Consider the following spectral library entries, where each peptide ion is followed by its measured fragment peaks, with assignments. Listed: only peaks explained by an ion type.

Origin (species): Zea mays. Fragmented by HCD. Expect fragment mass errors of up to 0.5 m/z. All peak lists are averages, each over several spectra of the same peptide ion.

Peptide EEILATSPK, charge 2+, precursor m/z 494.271
147.16  16 = y1
226.24  15 = y2-H2O
227.21  18 = y2-NH3
231.21  32 = a2
241.18  25 = b2-H2O
244.24  84 = y2
259.17  33 = b2
313.28  5 = y3-H2O
331.29  36 = y3
354.24  25 = b3-H2O
355.24  7 = b3-H2O 13C
372.25  5 = b3
414.35  6 = y4-H2O
432.36  32 = y4
433.34  5 = y4 13C
467.36  11 = b4-H2O
468.38  5 = b4-H2O 13C
503.38  100 = y5
504.34  18 = y5 13C
598.44  7 = y6-H2O
616.47  93 = y6
617.48  20 = y6 13C
657.45  4 = b6
729.55  37 = y7
730.54  9 = y7 13C
858.59  3 = y8
Probability correct: 0.99

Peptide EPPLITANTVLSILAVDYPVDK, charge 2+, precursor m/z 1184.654
522.46  19 = a5
610.53  12 = y11++
621.45  100 = y5
718.46  5 = y6-H2O
722.51  14 = b7
736.47  68 = y6
737.50  26 = y6 13C
906.55  48 = y8
907.56  29 = y8 13C
1001.68  20 = y9-H2O
1019.64  53 = y9
1020.63  33 = y9 13C
1120.48  23 = y21++
1131.74  7 = b11-H2O
1132.70  24 = y10
1133.68  13 = y10 13C
1149.74  9 = b11
1218.80  7 = b12-H2O
1219.72  52 = y11
1332.84  55 = y12
1333.87  40 = y12 13C
1533.94  16 = b15
1647.01  28 = y15
1718.10  20 = y16
1719.12  19 = y16 13C
1819.01  42 = y17
1820.03  47 = y17 13C
Probability correct: 0.99